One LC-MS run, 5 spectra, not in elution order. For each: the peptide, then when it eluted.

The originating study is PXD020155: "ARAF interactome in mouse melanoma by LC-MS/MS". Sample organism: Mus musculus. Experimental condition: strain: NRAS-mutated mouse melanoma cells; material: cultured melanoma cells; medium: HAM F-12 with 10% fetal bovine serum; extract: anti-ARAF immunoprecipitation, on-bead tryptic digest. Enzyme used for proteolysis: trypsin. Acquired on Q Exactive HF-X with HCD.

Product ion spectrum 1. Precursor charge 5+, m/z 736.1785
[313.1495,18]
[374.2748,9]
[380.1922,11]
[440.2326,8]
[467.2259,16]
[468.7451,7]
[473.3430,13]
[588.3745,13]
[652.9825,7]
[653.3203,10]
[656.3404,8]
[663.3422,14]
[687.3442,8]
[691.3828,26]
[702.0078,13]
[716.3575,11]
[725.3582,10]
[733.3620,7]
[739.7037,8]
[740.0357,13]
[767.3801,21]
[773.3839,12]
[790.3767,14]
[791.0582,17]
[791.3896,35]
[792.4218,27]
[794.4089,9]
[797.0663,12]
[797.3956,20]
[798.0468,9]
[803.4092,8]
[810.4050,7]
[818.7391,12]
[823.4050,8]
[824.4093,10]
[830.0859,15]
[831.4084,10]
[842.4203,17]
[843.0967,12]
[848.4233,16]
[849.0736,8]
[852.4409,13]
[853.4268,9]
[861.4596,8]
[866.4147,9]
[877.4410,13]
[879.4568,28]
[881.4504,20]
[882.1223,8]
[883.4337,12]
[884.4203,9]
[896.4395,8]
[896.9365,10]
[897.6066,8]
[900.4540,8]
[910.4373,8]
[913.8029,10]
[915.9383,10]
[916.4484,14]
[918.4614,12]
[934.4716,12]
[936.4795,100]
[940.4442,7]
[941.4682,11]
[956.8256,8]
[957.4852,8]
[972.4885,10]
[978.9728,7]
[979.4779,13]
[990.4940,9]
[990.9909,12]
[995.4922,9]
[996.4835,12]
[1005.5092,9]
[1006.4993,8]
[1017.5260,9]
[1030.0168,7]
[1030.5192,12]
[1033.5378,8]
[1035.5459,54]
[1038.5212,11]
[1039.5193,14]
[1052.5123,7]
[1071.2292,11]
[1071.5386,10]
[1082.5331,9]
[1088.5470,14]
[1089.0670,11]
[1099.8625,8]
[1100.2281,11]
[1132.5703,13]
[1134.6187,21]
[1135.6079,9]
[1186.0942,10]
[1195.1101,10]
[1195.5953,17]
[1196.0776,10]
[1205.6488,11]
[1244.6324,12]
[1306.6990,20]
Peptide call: GPPQSPVFEGVYNNSRMLHFLTAVVGSTCDVKVK
Certainty: 0.99
Runners-up: none
Peak identities: 313.1495 is int(PQS), 374.2748 is y3, 380.1922 is b4, 440.2326 is y8(2+), 467.2259 is b5, 468.7451 is y9(2+), 473.3430 is y4, 588.3745 is y5, 656.3404 is int(PQSPVF), 663.3422 is b7, 691.3828 is y6, 791.0582 is b21(3+), 791.3896 is b21(3+) M+1, 792.4218 is y7, 810.4050 is b8, 848.4233 is b23(3+), 861.4596 is y23(3+), 879.4568 is y8, 881.4504 is b24(3+), 918.4614 is y9-18, 936.4795 is y9, 978.9728 is b18-17(2+), 979.4779 is b18-17(2+) M+1, 996.4835 is b10, 1005.5092 is y27(3+), 1017.5260 is y10-18, 1030.5192 is b29(3+), 1035.5459 is y10, 1038.5212 is y28(3+), 1134.6187 is y11, 1186.0942 is b21(2+), 1205.6488 is y12, 1306.6990 is y13
RT (min): 91.7

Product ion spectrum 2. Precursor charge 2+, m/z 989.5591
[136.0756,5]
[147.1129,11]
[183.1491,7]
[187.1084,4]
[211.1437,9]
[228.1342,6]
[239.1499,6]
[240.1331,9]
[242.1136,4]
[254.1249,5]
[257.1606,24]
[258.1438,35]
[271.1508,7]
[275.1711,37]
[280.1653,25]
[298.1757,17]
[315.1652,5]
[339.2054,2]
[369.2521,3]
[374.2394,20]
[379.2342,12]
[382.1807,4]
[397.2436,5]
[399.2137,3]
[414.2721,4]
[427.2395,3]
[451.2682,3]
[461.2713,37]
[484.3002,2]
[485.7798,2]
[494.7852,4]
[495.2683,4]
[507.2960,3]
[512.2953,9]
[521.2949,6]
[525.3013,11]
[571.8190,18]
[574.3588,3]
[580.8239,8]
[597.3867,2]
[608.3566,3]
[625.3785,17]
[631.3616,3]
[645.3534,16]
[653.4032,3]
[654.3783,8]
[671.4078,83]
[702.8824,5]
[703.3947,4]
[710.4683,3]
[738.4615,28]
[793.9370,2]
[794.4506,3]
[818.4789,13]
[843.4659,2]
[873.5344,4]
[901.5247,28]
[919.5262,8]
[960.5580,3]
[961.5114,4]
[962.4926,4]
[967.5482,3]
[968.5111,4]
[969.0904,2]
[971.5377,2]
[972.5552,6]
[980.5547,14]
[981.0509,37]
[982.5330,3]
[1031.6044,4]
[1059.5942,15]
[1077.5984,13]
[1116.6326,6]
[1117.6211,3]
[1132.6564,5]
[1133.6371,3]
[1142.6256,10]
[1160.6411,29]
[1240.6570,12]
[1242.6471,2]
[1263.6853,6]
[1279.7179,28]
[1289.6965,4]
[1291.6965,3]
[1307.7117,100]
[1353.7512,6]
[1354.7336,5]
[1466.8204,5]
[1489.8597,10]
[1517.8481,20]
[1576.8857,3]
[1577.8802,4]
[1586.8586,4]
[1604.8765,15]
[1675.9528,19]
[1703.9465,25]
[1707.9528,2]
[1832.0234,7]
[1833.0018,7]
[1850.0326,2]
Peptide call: NRQILLYSATFPLSVQK
Certainty: 0.99
Runners-up: none
Peak identities: 136.0756 is Imm-Y, 147.1129 is y1, 183.1491 is int(PL-28), 187.1084 is int(SV), 211.1437 is int(PL), 228.1342 is int(VQ), 254.1249 is b2-17, 257.1606 is y2-18, 258.1438 is y2-17, 271.1508 is b2, 275.1711 is y2, 280.1653 is int(PLS-18), 298.1757 is int(PLS), 315.1652 is int(SVQ), 374.2394 is y3, 382.1807 is b3-17, 397.2436 is int(PLSV), 399.2137 is b3, 461.2713 is y4, 484.3002 is a4, 485.7798 is b8-18(2+), 494.7852 is b8(2+), 495.2683 is b4-17, 512.2953 is b4, 521.2949 is b9-18(2+), 525.3013 is int(PLSVQ), 571.8190 is b10-18(2+), 574.3588 is y5, 580.8239 is b10(2+), 597.3867 is a5, 608.3566 is b5-17, 625.3785 is b5, 645.3534 is b11-18(2+), 653.4032 is y6-18, 654.3783 is y6-17, 671.4078 is y6, 702.8824 is b12(2+), 710.4683 is a6, 738.4615 is b6, 793.9370 is b14-18(2+), 818.4789 is y7, 843.4659 is b15-18(2+), 873.5344 is a7, 901.5247 is b7, 919.5262 is y8, 971.5377 is b8-17, 972.5552 is y9-18, 980.5547 is parent-18(2+), 981.0509 is parent-17(2+), 1031.6044 is a9, 1059.5942 is b9, 1077.5984 is y10, 1142.6256 is b10-18, 1160.6411 is b10, 1240.6570 is y11, 1279.7179 is a11, 1289.6965 is b11-18, 1307.7117 is b11, 1353.7512 is y12, 1466.8204 is y13, 1489.8597 is a13, 1517.8481 is b13, 1576.8857 is a14, 1577.8802 is a14 M+1, 1586.8586 is b14-18, 1604.8765 is b14, 1675.9528 is a15, 1703.9465 is b15, 1707.9528 is y15
RT (min): 70.6

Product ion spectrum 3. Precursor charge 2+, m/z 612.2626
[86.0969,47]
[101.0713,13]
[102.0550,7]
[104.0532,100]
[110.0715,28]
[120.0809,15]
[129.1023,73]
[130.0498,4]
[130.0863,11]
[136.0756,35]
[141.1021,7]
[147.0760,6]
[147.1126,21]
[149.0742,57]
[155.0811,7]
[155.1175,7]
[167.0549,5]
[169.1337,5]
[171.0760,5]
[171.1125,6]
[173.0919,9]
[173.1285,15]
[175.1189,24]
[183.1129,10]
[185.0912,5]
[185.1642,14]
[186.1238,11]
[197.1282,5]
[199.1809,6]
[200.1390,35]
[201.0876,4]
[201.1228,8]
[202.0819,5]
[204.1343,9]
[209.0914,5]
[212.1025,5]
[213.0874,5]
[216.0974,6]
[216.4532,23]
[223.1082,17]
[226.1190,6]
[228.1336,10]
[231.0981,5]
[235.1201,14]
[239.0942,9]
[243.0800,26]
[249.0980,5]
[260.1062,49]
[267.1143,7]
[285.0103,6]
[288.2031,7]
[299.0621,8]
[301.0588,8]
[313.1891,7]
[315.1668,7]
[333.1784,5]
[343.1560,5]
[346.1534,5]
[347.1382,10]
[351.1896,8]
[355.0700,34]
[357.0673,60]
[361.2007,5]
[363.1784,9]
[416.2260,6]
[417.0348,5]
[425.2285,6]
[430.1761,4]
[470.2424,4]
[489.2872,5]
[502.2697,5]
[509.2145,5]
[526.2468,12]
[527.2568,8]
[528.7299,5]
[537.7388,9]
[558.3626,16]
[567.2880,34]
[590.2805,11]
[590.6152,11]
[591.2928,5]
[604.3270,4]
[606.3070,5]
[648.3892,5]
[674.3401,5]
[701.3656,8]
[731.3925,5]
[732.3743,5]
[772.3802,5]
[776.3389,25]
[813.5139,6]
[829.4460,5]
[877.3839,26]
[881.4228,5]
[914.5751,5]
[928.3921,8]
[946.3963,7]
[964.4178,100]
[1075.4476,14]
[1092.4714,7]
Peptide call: MQSTYSYGMR
Certainty: 0.99
Runners-up: none
Peak identities: 101.0713 is Imm-Q, 104.0532 is Imm-M, 136.0756 is Imm-Y, 175.1189 is y1, 243.0800 is b2-17, 260.1062 is b2, 346.1534 is y3-17, 347.1382 is b3, 363.1784 is y3, 430.1761 is b4-18, 509.2145 is y4-17, 526.2468 is y4, 537.7388 is y9-18(2+), 776.3389 is y6, 877.3839 is y7, 964.4178 is y8, 1075.4476 is y9-17, 1092.4714 is y9
RT (min): 37.3

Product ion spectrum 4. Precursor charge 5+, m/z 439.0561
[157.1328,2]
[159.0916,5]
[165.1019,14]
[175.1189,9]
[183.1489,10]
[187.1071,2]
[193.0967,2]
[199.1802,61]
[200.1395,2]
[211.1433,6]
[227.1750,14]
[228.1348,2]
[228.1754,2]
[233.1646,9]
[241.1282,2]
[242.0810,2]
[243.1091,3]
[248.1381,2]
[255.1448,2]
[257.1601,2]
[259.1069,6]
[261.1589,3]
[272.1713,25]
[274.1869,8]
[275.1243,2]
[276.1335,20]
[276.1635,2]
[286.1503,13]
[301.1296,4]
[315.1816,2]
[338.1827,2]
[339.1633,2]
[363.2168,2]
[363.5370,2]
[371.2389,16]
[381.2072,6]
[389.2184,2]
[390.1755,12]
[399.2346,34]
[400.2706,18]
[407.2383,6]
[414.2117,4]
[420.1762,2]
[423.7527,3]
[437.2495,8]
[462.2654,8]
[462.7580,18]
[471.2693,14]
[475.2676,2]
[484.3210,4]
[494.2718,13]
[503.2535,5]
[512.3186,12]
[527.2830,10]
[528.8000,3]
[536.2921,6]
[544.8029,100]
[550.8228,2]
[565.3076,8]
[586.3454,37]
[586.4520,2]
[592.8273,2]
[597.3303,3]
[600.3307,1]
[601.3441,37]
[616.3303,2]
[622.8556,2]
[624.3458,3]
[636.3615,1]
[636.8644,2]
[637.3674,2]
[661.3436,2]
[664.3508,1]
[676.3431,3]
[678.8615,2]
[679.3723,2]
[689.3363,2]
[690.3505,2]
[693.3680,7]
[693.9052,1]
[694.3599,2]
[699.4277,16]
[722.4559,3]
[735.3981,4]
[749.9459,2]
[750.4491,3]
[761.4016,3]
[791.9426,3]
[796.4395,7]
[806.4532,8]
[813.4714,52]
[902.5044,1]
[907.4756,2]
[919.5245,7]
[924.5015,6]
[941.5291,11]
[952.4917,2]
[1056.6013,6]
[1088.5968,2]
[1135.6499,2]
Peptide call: RELLPLIYHHLLQAGYVR
Certainty: 0.99
Runners-up: none
Peak identities: 175.1189 is y1, 257.1601 is y2-17, 274.1869 is y2, 286.1503 is b2, 371.2389 is a3, 399.2346 is b3, 414.2117 is int(IYH), 437.2495 is y3, 484.3210 is a4, 494.2718 is y4, 512.3186 is b4, 528.8000 is y9(2+), 565.3076 is y5, 597.3303 is y10(2+), 624.3458 is int(PLIYH), 636.8644 is b10(2+), 637.3674 is b10(2+) M+1, 676.3431 is y6-17, 678.8615 is y11(2+), 693.3680 is y6, 722.4559 is b6, 735.3981 is y12(2+), 749.9459 is b12(2+), 750.4491 is b12(2+) M+1, 791.9426 is y13(2+), 806.4532 is y7, 902.5044 is y8-17, 1056.6013 is y9, 1135.6499 is b9
Probably co-isolated: LLFQNLWKPR [z=3] - 227.1750 is b2, 272.1713 is y2, 586.3454 is y4, 699.4277 is y5, 813.4714 is y6, 941.5291 is y7, 1088.5968 is y8
RT (min): 67.5

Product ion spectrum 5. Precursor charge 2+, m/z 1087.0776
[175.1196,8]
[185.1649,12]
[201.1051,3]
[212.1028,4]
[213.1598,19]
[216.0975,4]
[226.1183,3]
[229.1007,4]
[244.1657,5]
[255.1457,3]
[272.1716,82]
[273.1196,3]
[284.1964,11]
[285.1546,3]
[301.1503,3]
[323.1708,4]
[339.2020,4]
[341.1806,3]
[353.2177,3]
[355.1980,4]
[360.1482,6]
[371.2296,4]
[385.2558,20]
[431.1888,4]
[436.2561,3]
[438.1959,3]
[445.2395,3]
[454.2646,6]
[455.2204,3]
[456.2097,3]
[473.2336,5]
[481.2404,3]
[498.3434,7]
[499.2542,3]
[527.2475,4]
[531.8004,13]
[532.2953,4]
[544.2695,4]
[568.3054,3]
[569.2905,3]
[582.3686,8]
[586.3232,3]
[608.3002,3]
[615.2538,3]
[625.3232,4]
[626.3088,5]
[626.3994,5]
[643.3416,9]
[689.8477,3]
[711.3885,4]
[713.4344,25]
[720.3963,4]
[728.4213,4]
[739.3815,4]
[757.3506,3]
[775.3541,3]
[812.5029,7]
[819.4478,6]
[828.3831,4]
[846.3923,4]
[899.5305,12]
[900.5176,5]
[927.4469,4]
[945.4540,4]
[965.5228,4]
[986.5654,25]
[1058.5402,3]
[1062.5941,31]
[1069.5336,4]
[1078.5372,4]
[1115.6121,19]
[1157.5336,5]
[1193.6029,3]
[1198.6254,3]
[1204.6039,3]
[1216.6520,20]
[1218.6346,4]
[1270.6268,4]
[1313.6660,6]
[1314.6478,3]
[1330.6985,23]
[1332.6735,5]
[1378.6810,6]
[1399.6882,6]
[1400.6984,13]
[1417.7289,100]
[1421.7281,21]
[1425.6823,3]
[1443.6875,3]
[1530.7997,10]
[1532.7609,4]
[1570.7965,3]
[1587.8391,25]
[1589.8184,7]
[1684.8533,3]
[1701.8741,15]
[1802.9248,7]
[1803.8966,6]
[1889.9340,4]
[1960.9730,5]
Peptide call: IVASTNGISNTESSVSQLIPR
Certainty: 0.99
Runners-up: none
Peak identities: 175.1196 is y1, 185.1649 is a2, 213.1598 is b2, 216.0975 is int(TN), 255.1457 is y2-17, 272.1716 is y2, 273.1196 is int(TNG), 284.1964 is b3, 285.1546 is int(NGI), 353.2177 is b4-18, 371.2296 is b4, 385.2558 is y3, 454.2646 is b5-18, 498.3434 is y4, 568.3054 is b6-18, 569.2905 is b6-17, 586.3232 is b6, 625.3232 is b7-18, 626.3088 is b7-17, 626.3994 is y5, 643.3416 is b7, 713.4344 is y6, 812.5029 is y7, 899.5305 is y8, 986.5654 is y9, 1058.5402 is b11, 1115.6121 is y10, 1216.6520 is y11, 1313.6660 is y12-17, 1330.6985 is y12, 1400.6984 is y13-17, 1417.7289 is y13, 1443.6875 is b15-17, 1530.7997 is y14, 1570.7965 is y15-17, 1587.8391 is y15, 1684.8533 is y16-17, 1701.8741 is y16, 1802.9248 is y17, 1889.9340 is y18, 1960.9730 is y19
RT (min): 72.0